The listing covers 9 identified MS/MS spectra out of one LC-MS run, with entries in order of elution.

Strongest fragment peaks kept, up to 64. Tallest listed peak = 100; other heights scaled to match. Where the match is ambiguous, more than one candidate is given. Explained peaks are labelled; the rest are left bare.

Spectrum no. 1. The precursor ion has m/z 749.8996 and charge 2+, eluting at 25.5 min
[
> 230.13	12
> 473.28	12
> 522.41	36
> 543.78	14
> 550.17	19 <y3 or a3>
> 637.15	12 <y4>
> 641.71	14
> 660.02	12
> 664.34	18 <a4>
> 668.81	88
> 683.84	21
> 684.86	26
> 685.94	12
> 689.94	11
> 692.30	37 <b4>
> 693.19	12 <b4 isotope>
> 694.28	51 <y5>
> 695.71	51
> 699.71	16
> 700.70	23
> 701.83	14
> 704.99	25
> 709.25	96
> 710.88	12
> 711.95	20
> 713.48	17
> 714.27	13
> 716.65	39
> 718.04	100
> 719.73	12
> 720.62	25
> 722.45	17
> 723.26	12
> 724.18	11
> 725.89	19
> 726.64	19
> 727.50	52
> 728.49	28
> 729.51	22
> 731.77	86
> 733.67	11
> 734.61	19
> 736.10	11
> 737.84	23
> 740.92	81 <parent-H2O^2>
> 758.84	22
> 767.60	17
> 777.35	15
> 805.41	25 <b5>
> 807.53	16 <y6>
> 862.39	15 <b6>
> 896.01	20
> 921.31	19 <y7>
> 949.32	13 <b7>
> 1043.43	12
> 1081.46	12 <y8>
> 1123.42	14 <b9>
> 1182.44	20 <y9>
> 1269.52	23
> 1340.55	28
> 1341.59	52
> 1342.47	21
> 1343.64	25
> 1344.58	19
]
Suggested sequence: [TMT6plex]-STC[Carbamidomethyl]NLGSSSK[TMT6plex]
Assignment confidence: 99%

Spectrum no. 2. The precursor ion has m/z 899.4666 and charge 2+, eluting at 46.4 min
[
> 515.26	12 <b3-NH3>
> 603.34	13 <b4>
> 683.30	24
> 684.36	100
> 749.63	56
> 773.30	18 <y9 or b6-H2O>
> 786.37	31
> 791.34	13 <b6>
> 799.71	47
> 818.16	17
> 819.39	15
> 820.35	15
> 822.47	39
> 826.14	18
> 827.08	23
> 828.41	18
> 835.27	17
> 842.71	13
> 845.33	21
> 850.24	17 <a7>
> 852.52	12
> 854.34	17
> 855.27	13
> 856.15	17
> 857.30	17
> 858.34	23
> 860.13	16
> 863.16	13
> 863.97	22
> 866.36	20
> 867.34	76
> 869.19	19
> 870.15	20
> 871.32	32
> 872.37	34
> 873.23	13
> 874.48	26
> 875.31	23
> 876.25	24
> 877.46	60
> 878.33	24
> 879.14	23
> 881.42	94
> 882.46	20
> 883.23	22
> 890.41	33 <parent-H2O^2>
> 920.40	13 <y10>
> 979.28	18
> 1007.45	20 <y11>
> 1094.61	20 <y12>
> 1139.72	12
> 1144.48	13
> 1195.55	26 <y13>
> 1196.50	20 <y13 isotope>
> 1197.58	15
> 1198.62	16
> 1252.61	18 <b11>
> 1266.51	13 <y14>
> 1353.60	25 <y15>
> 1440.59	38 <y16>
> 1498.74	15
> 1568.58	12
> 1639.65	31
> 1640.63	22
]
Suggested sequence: [TMT6plex]-QSSATSSFGGLGGGSLR
Assignment confidence: 90%
Protein match: Keratin, type I cytoskeletal 19 (A0A480IFL7) | Protein's organism: Sus scrofa

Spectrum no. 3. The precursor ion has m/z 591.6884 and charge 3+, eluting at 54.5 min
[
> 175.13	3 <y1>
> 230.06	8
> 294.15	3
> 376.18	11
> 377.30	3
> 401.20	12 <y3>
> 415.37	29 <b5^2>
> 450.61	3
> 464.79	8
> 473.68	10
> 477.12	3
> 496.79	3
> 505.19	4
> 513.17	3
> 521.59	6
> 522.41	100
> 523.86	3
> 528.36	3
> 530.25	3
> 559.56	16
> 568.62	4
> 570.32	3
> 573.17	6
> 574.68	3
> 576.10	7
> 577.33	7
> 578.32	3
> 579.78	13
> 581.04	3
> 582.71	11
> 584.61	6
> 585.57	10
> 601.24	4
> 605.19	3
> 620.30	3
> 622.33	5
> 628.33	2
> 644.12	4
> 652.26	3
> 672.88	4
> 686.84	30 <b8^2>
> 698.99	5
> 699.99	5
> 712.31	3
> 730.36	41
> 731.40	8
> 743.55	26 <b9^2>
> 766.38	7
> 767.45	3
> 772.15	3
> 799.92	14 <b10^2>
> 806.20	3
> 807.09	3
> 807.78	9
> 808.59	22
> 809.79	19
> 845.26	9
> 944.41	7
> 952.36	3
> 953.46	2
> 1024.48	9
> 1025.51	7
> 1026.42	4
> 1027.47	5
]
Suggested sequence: [TMT6plex]-VEELEEK[TMT6plex]GLIR
Assignment confidence: 95%

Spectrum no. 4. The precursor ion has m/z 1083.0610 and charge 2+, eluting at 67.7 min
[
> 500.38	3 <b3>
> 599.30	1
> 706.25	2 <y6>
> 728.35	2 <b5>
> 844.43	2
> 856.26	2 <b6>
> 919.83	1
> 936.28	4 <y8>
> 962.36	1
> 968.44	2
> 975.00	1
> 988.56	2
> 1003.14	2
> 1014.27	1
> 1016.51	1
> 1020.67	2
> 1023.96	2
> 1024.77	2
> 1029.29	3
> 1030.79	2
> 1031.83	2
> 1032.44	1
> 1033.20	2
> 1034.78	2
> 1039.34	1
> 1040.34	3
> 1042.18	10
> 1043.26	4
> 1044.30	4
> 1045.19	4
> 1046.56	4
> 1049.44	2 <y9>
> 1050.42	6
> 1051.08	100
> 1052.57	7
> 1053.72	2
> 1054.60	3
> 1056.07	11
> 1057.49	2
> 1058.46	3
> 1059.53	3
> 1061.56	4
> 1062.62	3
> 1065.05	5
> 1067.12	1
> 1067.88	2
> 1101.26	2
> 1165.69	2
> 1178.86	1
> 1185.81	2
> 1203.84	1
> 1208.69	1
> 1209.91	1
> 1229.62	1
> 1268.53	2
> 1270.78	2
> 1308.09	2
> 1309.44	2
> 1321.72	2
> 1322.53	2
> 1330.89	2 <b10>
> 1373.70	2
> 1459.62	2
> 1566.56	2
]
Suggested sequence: [TMT6plex]-AAQVEQM[Oxidation]LLTEQAQFGR
Assignment confidence: 90%

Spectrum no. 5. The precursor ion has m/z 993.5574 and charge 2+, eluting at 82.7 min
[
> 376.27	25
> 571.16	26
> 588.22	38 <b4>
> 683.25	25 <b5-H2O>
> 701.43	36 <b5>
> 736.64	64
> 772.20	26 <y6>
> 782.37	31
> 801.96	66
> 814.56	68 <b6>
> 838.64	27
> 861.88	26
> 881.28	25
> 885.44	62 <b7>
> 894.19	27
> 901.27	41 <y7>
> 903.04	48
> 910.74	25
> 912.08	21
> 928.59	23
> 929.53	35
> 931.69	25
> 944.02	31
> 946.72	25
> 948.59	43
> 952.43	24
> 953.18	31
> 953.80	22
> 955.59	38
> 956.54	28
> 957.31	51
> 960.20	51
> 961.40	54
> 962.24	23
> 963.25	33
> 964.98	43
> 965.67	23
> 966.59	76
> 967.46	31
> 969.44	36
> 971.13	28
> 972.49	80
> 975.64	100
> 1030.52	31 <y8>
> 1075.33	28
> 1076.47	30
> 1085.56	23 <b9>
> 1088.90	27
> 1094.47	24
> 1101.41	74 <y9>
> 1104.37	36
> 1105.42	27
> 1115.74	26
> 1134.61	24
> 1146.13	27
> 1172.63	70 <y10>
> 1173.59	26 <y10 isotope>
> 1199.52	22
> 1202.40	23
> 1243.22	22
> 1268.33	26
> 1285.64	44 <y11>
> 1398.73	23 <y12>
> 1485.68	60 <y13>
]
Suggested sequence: [TMT6plex]-SAISLLAAEEEINQLR
Assignment confidence: 99%

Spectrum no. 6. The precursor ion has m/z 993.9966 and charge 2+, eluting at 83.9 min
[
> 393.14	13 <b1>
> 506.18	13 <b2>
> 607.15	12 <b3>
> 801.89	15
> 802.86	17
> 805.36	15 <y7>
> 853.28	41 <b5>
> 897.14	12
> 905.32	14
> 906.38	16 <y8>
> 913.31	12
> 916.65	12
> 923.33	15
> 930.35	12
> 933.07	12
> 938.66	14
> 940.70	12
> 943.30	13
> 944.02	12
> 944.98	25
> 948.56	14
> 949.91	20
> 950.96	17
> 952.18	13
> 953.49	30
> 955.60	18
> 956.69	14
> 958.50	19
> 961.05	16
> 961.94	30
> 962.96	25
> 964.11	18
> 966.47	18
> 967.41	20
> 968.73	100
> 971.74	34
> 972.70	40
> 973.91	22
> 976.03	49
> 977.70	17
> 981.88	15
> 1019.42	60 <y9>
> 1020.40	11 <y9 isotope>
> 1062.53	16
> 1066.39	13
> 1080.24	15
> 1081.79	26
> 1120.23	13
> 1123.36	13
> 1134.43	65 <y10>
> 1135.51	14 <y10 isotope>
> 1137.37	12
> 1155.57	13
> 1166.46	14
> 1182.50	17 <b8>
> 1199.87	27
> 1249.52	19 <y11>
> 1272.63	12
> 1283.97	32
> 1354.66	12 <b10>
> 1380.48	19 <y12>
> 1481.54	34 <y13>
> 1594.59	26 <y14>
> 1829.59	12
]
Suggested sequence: [TMT6plex]-YLTMDDLTTALEESR
Assignment confidence: 99%

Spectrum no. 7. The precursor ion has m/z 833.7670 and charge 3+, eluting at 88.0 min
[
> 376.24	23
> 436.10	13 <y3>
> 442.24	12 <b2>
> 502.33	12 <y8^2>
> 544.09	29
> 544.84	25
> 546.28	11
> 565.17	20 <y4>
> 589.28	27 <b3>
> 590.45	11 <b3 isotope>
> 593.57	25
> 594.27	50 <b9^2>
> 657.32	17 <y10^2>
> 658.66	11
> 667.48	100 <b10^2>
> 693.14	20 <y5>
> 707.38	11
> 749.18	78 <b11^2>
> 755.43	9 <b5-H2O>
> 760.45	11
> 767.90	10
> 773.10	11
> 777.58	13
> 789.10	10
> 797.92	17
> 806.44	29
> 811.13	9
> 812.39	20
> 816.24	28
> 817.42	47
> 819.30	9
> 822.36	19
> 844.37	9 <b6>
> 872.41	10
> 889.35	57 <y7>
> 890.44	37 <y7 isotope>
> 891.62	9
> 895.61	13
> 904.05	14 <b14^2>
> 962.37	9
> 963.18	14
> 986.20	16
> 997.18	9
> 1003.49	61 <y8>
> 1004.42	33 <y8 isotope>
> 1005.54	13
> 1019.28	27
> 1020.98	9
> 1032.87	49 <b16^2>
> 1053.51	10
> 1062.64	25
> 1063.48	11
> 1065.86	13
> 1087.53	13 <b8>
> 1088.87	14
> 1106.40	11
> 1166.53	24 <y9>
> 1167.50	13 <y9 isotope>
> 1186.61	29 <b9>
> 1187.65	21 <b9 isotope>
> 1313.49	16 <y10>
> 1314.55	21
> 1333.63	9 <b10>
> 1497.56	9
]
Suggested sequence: [TMT6plex]-IVFPSANEVFYNPVQEFNR
Assignment confidence: 99%

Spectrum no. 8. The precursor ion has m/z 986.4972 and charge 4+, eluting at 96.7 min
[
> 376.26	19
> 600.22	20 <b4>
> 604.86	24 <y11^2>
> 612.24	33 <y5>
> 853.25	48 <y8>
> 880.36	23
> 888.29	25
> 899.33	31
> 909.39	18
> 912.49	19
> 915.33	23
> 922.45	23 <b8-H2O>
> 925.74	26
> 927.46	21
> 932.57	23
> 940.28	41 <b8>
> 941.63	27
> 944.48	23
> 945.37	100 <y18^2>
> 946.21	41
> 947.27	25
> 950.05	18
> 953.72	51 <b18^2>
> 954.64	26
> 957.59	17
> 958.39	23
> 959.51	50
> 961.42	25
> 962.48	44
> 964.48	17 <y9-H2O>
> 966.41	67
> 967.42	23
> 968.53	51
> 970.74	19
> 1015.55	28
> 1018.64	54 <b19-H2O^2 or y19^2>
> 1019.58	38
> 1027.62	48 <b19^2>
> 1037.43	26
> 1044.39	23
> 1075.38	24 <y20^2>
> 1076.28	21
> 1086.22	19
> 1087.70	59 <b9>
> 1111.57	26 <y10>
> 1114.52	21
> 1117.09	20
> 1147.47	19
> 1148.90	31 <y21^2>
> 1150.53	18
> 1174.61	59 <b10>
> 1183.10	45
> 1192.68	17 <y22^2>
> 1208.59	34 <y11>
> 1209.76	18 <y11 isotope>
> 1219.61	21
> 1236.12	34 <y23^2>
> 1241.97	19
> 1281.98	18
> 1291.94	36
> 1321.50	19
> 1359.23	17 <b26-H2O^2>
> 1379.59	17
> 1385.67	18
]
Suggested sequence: [TMT6plex]-AVLSPGSVFSPGSGSSFLFPPAESLSPEEPGSPPGWR
Assignment confidence: 90%

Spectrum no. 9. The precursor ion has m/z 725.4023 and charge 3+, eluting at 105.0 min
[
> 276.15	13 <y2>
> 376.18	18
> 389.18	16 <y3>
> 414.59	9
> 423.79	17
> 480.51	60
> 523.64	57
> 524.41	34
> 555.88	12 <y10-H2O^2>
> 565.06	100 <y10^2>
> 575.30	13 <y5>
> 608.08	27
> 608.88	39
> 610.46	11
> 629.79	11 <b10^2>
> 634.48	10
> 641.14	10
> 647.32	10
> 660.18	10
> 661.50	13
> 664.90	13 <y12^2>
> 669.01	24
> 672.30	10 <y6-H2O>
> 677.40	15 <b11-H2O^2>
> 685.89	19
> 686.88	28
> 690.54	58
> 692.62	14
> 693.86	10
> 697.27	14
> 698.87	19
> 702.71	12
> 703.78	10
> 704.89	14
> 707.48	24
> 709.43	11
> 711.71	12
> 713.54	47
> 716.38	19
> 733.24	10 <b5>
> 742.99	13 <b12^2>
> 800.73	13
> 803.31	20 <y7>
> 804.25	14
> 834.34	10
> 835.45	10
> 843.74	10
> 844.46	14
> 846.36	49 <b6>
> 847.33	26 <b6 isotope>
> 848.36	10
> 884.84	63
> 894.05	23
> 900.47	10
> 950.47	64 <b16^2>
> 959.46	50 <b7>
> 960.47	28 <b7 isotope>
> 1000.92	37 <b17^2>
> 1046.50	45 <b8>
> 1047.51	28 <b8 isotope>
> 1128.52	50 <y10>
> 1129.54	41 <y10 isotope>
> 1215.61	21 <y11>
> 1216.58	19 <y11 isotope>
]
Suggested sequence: [TMT6plex]-GMIDSLLSPDLLDSVLTR
Assignment confidence: 99%

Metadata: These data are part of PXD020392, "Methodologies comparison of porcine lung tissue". The sample was sourced from Sus scrofa domesticus. Sample conditions: material: lung tissue; tmt mix: control and hydrogen sulfide inhalation lung samples; fraction: fraction 4. Proteins were cut into peptides with trypsin. Mass spectrometer Orbitrap Fusion Lumos, fragmentation CID. Expect fragment mass errors of up to 0.5 m/z.